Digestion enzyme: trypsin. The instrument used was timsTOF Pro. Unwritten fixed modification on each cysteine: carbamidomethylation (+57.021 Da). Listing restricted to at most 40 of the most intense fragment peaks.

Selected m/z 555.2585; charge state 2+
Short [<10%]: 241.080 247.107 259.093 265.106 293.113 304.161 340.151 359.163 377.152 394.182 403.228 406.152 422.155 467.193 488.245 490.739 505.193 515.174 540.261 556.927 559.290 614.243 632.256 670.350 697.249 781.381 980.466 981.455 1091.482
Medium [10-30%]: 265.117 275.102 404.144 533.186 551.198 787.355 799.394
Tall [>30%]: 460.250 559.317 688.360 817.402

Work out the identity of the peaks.
y2 +ER = 304.16, y3 +V = 403.23, y4 +G = 460.25, y5 +V = 559.32, y6 +E = 688.36, y7 +E = 817.40, y8 +Y = 980.47, y8^2 = 490.74, b2 +EY = 293.11, b3 +E = 422.16, b4 +E = 551.20, y6-H2O = 670.35, y7-H2O = 799.39, b2-H2O = 275.10, b3-H2O = 404.14, b4-H2O = 533.19, b5-H2O = 632.26, a2 = 265.12, int EE-H2O = 241.08, int EE = 259.09

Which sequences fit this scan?
EYEEVGVER [99%]

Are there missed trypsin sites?
It has none.

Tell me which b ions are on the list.
b2, b3 and b4.

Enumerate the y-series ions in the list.
y2, y3, y4, y5, y6, y7 and y8.

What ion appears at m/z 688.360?
m/z 688.360 corresponds to y6, i.e. the last 6 residues (EVGVER), charge 1+.